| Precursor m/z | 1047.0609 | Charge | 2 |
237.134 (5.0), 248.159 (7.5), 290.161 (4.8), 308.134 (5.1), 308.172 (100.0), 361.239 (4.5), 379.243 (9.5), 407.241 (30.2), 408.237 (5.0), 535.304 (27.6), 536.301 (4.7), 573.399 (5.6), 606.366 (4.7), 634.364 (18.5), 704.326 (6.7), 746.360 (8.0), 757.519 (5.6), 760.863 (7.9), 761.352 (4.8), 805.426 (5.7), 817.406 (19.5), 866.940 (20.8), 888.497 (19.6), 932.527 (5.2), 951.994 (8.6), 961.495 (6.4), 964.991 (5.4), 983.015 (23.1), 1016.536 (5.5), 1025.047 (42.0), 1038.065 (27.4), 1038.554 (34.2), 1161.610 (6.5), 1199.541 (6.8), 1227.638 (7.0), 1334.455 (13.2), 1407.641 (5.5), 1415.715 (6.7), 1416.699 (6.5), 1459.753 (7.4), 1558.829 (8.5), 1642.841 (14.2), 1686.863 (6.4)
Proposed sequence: VAHVQVGNNLEHALLVLTK with a calcium ion in place of two protons (+37.947 Da) (unlocalised)
How sure: 0.90
Other candidates: n/a
Protein match: Cyclic di-AMP receptor B (darB, O31698)
Organism: Bacillus subtilis
Precursor neutral mass: 2092.107 Da
Ions assigned:
- 237.134: HV internal
- 248.159: y2
- 290.161: b3-H2O
- 308.172: b3
- 361.239: y3
- 379.243: a4
- 407.241: b4
- 535.304: b5
- 573.399: y5
- 606.366: a6
- 634.364: b6
- 704.326: b13 2+
- 757.519: y7
- 760.863: b14 2+
- 805.426: b8
- 817.406: b15 2+
- 866.940: b16 2+
- 964.991: b18-H2O 2+
- 1038.065: precursor-H2O 2+
- 1038.554: precursor-NH3 2+
- 1199.541: b11
- 1407.641: b13
- 1459.753: y13
- 1558.829: y14
- 1686.863: y15

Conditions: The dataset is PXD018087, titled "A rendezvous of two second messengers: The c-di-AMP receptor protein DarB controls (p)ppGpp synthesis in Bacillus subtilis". This one is from Bacillus subtilis subsp. subtilis str. 168. The sample: strain: 168; material: affinity pull-down eluate; extract: SDS-PAGE gel band, in-gel trypsin digest. The proteins were cleaved with trypsin. Note that fragmentation was by HCD.